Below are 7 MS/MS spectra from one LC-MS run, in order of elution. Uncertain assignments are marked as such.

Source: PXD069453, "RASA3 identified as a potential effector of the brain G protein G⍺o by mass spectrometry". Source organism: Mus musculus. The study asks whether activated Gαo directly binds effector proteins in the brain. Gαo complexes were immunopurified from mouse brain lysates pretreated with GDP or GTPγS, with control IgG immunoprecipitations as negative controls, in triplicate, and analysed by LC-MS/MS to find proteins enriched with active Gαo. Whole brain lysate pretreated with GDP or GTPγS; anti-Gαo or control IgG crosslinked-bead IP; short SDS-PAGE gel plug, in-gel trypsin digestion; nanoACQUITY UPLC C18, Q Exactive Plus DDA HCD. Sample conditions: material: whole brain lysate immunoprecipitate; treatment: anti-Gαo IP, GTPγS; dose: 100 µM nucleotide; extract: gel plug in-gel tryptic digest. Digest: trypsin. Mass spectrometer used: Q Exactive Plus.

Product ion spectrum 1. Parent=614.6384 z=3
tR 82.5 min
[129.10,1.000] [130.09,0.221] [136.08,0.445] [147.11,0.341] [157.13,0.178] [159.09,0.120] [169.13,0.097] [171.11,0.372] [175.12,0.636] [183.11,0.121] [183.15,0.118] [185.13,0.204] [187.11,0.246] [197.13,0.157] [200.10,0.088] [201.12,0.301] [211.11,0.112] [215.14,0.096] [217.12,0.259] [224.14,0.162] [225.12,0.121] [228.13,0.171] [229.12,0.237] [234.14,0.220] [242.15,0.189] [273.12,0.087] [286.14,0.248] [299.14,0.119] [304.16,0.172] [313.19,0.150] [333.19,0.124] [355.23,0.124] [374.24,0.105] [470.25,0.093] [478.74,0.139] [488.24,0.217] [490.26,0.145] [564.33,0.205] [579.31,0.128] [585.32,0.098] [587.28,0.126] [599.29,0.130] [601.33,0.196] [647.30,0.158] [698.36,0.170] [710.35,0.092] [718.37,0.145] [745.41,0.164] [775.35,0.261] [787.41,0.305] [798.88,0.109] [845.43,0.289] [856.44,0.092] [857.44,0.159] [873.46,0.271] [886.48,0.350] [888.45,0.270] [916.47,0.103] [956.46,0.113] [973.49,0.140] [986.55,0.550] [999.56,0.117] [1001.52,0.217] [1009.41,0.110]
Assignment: unknown

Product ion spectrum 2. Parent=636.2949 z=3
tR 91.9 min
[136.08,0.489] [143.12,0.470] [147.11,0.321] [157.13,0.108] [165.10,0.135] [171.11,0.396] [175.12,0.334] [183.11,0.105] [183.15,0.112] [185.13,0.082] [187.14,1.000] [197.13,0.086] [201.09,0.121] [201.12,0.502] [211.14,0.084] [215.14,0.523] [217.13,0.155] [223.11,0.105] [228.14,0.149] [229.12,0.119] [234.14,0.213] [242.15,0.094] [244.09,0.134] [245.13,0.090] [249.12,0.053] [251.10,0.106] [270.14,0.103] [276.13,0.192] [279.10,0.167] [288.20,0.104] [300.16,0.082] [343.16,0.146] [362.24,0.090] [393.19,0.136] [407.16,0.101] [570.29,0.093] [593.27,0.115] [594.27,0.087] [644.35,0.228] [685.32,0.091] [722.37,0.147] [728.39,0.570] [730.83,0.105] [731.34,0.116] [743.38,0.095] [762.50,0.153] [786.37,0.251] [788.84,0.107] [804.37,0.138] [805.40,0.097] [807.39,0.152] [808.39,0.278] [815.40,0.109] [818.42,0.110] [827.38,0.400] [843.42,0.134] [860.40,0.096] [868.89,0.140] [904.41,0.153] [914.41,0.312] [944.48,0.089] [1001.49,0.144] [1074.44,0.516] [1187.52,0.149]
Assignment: TIVQDYIC(cam)SPHAESMR, probability 99%
Chemical formula: C80H127N23O27S2
Matched intensity: 36%
Residues whose order the peaks leave open: T1-I2, V3-Y6, P10-H11, A12-E13, S14-M15
Interpreted peaks:
[136.08,0.489] [imm(Y)] [143.12,0.470] [unassigned] [147.11,0.321] [unassigned] [157.13,0.108] [unassigned] [165.10,0.135] [unassigned] [171.11,0.396] [unassigned] [175.12,0.334] [y1] [183.11,0.105] [unassigned] [183.15,0.112] [unassigned] [185.13,0.082] [unassigned] [187.14,1.000] [a2] [197.13,0.086] [b2-H2O] [201.09,0.121] [unassigned] [201.12,0.502] [unassigned] [211.14,0.084] [unassigned] [215.14,0.523] [b2] [217.13,0.155] [unassigned] [223.11,0.105] [unassigned] [228.14,0.149] [unassigned] [229.12,0.119] [unassigned] [234.14,0.213] [unassigned] [242.15,0.094] [unassigned] [244.09,0.134] [unassigned] [245.13,0.090] [unassigned] [249.12,0.053] [unassigned] [251.10,0.106] [unassigned] [270.14,0.103] [unassigned] [276.13,0.192] [unassigned] [279.10,0.167] [unassigned] [288.20,0.104] [unassigned] [300.16,0.082] [unassigned] [343.16,0.146] [internal VQD] [362.24,0.090] [unassigned] [393.19,0.136] [y3] [407.16,0.101] [internal QDY] [570.29,0.093] [unassigned] [593.27,0.115] [y5] [594.27,0.087] [y10²⁺] [644.35,0.228] [unassigned] [685.32,0.091] [unassigned] [722.37,0.147] [unassigned] [728.39,0.570] [unassigned] [730.83,0.105] [unassigned] [731.34,0.116] [unassigned] [743.38,0.095] [unassigned] [762.50,0.153] [unassigned] [786.37,0.251] [unassigned] [788.84,0.107] [y13-NH3²⁺] [804.37,0.138] [unassigned] [805.40,0.097] [unassigned] [807.39,0.152] [unassigned] [808.39,0.278] [unassigned] [815.40,0.109] [unassigned] [818.42,0.110] [unassigned] [827.38,0.400] [y7] [843.42,0.134] [unassigned] [860.40,0.096] [unassigned] [868.89,0.140] [unassigned] [904.41,0.153] [unassigned] [914.41,0.312] [y8] [944.48,0.089] [unassigned] [1001.49,0.144] [unassigned] [1074.44,0.516] [y9] [1187.52,0.149] [y10]

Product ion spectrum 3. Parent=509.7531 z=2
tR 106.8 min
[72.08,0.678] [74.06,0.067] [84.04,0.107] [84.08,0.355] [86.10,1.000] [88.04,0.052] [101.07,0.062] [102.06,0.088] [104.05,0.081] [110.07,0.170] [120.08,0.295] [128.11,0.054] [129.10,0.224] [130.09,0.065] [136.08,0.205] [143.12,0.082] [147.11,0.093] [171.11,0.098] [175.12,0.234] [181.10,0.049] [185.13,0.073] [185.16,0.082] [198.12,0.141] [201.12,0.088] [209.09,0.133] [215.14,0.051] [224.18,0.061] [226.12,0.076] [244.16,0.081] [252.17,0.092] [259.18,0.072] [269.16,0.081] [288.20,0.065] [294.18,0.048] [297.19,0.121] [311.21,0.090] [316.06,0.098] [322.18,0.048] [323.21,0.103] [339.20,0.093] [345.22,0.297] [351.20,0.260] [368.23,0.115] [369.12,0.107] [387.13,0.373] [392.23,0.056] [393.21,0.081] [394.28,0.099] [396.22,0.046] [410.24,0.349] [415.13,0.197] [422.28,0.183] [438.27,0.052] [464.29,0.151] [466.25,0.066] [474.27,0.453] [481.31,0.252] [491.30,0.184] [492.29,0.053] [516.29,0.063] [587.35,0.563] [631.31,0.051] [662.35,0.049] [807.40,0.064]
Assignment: not identified

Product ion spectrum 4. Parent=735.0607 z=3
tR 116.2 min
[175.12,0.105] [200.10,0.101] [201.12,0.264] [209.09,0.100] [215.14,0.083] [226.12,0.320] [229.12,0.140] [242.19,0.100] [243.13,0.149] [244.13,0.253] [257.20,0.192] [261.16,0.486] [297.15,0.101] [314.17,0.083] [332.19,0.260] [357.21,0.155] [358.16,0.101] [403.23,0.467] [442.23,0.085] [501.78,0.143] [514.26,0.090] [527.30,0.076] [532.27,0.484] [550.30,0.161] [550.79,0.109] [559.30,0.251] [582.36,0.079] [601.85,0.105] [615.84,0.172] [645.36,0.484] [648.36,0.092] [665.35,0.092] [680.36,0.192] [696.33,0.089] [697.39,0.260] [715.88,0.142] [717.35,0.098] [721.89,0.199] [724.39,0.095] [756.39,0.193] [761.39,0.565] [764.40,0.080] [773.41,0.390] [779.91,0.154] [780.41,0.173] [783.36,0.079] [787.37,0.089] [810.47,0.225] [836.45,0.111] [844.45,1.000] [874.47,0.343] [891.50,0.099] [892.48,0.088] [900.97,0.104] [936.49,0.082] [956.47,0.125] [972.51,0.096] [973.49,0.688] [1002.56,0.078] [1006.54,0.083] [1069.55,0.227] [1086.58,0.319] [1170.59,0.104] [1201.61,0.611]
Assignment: ISLDTPDFTDIVLQLEDIR, probability 90%
Chemical formula: C98H159N23O34
Matched intensity: 22%
Residues whose order the peaks leave open: I1-S2, L3-L13, D17-I18
Interpreted peaks:
[175.12,0.105] [y1] [200.10,0.101] [unassigned] [201.12,0.264] [b2] [209.09,0.100] [unassigned] [215.14,0.083] [unassigned] [226.12,0.320] [unassigned] [229.12,0.140] [unassigned] [242.19,0.100] [unassigned] [243.13,0.149] [unassigned] [244.13,0.253] [unassigned] [257.20,0.192] [unassigned] [261.16,0.486] [unassigned] [297.15,0.101] [unassigned] [314.17,0.083] [unassigned] [332.19,0.260] [unassigned] [357.21,0.155] [unassigned] [358.16,0.101] [internal LED] [403.23,0.467] [y3] [442.23,0.085] [unassigned] [501.78,0.143] [unassigned] [514.26,0.090] [y4-H2O] [527.30,0.076] [unassigned] [532.27,0.484] [y4] [550.30,0.161] [unassigned] [550.79,0.109] [unassigned] [559.30,0.251] [unassigned] [582.36,0.079] [unassigned] [601.85,0.105] [unassigned] [615.84,0.172] [unassigned] [645.36,0.484] [y5] [648.36,0.092] [unassigned] [665.35,0.092] [unassigned] [680.36,0.192] [unassigned] [696.33,0.089] [unassigned] [697.39,0.260] [unassigned] [715.88,0.142] [unassigned] [717.35,0.098] [unassigned] [721.89,0.199] [unassigned] [724.39,0.095] [unassigned] [756.39,0.193] [y6-NH3] [761.39,0.565] [unassigned] [764.40,0.080] [unassigned] [773.41,0.390] [y6] [779.91,0.154] [y13-H2O²⁺] [780.41,0.173] [y13-H2O²⁺ iso1] [783.36,0.079] [unassigned] [787.37,0.089] [unassigned] [810.47,0.225] [unassigned] [836.45,0.111] [unassigned] [844.45,1.000] [unassigned] [874.47,0.343] [unassigned] [891.50,0.099] [unassigned] [892.48,0.088] [unassigned] [900.97,0.104] [unassigned] [936.49,0.082] [unassigned] [956.47,0.125] [unassigned] [972.51,0.096] [unassigned] [973.49,0.688] [unassigned] [1002.56,0.078] [unassigned] [1006.54,0.083] [unassigned] [1069.55,0.227] [unassigned] [1086.58,0.319] [unassigned] [1170.59,0.104] [unassigned] [1201.61,0.611] [unassigned]

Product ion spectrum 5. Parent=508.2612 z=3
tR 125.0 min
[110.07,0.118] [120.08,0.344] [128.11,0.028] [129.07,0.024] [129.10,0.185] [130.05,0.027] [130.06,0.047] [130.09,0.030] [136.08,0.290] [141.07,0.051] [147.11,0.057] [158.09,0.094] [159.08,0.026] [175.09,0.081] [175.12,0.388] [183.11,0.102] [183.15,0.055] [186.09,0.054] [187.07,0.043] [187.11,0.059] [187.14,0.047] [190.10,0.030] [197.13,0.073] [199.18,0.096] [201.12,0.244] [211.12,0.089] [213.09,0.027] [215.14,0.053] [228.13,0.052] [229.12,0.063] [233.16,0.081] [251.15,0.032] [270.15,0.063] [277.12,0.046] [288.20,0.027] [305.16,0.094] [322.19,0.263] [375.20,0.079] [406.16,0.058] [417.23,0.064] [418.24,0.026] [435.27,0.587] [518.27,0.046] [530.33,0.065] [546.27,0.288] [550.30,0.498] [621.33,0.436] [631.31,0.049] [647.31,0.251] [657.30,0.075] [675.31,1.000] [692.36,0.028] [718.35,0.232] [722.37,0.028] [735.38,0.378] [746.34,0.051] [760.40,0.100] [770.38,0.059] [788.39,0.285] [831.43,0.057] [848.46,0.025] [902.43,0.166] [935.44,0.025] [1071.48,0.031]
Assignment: unknown

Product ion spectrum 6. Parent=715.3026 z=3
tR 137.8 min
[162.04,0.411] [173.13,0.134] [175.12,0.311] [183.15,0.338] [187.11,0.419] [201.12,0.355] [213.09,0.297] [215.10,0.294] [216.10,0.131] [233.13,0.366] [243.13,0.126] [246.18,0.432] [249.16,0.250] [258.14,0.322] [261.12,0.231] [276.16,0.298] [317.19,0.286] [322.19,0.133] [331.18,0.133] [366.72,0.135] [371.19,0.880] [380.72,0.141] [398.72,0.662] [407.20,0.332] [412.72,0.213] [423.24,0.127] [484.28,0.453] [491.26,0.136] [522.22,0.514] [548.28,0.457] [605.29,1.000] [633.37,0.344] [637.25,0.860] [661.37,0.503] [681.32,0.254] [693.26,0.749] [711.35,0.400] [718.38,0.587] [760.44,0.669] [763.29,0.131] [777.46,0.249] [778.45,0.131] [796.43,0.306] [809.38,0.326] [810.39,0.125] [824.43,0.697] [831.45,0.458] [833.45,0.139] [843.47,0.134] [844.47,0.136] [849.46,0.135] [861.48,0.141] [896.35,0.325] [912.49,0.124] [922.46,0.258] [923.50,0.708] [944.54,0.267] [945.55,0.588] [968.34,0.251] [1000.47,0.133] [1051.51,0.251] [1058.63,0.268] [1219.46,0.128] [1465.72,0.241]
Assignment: no reliable match
Part of the spectrum fits: HLQLQTQLEQLQEETFR (3+, m/z 714.37): y1 175.12, y2 322.19, y3 423.24, y5 681.32, y6 809.38, b7 849.46, y7 922.46

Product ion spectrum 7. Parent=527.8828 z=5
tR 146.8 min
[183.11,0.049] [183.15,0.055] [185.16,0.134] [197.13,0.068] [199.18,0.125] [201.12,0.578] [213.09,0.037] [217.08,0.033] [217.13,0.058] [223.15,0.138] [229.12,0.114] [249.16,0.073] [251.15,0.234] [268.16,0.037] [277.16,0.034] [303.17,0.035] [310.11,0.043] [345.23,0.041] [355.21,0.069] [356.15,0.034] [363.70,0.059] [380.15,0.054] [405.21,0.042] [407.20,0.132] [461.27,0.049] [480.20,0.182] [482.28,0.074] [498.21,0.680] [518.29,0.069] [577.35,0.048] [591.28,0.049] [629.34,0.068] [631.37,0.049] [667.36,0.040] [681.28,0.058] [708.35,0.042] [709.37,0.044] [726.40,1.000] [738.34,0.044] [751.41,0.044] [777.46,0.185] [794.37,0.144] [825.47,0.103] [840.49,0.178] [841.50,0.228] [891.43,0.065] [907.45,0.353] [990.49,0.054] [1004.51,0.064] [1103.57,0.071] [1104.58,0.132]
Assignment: HISC(cam)PLLILHAEDDPVVPFHLGR, probability 90%
Chemical formula: C120H187N33O32S
Matched intensity: 53%
Residues whose order the peaks leave open: H1-I2, S3-C4, P5-L6, L7-V16, L21-R23
Interpreted peaks:
[183.11,0.049] [internal IS-H2O] [183.15,0.055] [unassigned] [185.16,0.134] [unassigned] [197.13,0.068] [internal PV] [199.18,0.125] [unassigned] [201.12,0.578] [internal IS] [213.09,0.037] [internal DP] [217.08,0.033] [unassigned] [217.13,0.058] [unassigned] [223.15,0.138] [a2] [229.12,0.114] [unassigned] [249.16,0.073] [unassigned] [251.15,0.234] [b2] [268.16,0.037] [unassigned] [277.16,0.034] [unassigned] [303.17,0.035] [unassigned] [310.11,0.043] [unassigned] [345.23,0.041] [y3] [355.21,0.069] [unassigned] [356.15,0.034] [unassigned] [363.70,0.059] [y6²⁺] [380.15,0.054] [unassigned] [405.21,0.042] [unassigned] [407.20,0.132] [unassigned] [461.27,0.049] [unassigned] [480.20,0.182] [b4-H2O] [482.28,0.074] [y4] [498.21,0.680] [b4] [518.29,0.069] [unassigned] [577.35,0.048] [unassigned] [591.28,0.049] [unassigned] [629.34,0.068] [y5] [631.37,0.049] [unassigned] [667.36,0.040] [unassigned] [681.28,0.058] [unassigned] [708.35,0.042] [b6] [709.37,0.044] [y6-NH3] [726.40,1.000] [y6] [738.34,0.044] [unassigned] [751.41,0.044] [unassigned] [777.46,0.185] [unassigned] [794.37,0.144] [unassigned] [825.47,0.103] [y7] [840.49,0.178] [unassigned] [841.50,0.228] [unassigned] [891.43,0.065] [unassigned] [907.45,0.353] [unassigned] [990.49,0.054] [unassigned] [1004.51,0.064] [unassigned] [1103.57,0.071] [unassigned] [1104.58,0.132] [unassigned]